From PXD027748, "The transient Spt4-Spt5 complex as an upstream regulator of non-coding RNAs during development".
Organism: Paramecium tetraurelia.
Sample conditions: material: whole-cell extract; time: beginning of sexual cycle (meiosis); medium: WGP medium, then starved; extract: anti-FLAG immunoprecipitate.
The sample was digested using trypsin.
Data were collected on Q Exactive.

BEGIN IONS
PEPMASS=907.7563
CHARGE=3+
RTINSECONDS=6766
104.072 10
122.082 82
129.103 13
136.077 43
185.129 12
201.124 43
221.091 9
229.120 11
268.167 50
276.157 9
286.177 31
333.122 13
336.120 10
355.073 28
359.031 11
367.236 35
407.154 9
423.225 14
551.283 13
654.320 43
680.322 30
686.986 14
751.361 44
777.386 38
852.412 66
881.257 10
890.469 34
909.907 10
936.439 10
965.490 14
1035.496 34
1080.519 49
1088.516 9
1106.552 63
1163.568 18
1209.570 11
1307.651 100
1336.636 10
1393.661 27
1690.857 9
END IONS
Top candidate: DIDEVIHNVAGYDAEDITAEQFEK
Posterior probability: 0.99
PTMs: none; Elemental formula: C118H177N29O45; Mass error: +0.6 ppm; Matched intensity: 55%; Bond coverage: 14 of 23; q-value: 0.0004; Species: Paramecium tetraurelia; Neutral mass: 2720.247 Da; Residues the ladder does not order: D1-I2, D3-N8, Y12-A14, E23-K24
Peak assignments:
mz,ion
276.157,y(2)
423.225,y(3)
551.283,y(4)
680.322,y(5)
751.361,y(6)
852.412,y(7)
965.490,y(8)
1080.519,y(9)
1209.570,y(10)
229.120,b(2)
936.439,b(8)
1035.496,b(9)
1106.552,b(10)
1163.568,b(11)
129.103,y(1)-18
1088.516,b(10)-18
201.124,a(2)
221.091,int(GY)
268.167,int(ITA-18)
286.177,int(ITA)
336.120,int(GYD)
407.154,int(AGYD)
136.077,imm(Y)